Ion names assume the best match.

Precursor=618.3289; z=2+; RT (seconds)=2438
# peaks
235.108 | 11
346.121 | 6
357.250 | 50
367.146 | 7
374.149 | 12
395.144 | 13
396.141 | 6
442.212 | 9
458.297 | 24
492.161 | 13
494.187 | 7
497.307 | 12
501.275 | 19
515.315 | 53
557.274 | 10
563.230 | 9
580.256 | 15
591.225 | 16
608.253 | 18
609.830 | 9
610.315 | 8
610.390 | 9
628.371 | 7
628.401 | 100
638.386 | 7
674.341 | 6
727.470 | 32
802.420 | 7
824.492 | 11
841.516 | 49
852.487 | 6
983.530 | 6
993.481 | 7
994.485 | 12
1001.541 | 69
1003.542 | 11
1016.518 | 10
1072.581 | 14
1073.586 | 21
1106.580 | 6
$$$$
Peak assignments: y3 = 357.250 | y4 = 458.297 | y5 = 515.315 | y6 = 628.401 | y7 = 727.470 | y8 = 841.516 | y9 = 1001.541 | y9²⁺ = 501.275 | y10 = 1072.581 | b2 = 235.108 | b3 = 395.144 | b5 = 608.253 | y5-H2O = 497.307 | y6-H2O = 610.390 | y8-NH3 = 824.492 | y9-H2O = 983.530 | b4-NH3 = 492.161 | b5-NH3 = 591.225 | a3 = 367.146 | a5 = 580.256 | internal C[Carbamidomethyl]NV = 374.149
Top hit: YAC[Carbamidomethyl]NVLGTPIK
Chance of being right: 99%
Other candidates: nothing close
PTMs: carbamidomethylation on C3; Calculated monoisotopic mass: 1234.6380 Da; Error: +4.2 ppm; Share of listed intensity explained: 77%; Cleavages seen: 8 of 10; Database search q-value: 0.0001; Precursor neutral mass: 1234.643 Da; Stretches of unproven order: P9-K11

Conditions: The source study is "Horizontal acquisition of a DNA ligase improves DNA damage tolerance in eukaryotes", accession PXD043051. This sample is of Adineta vaga origin. Sample details: material: whole animal soluble protein extract. The digesting enzyme was trypsin. Instrument used: timsTOF Pro.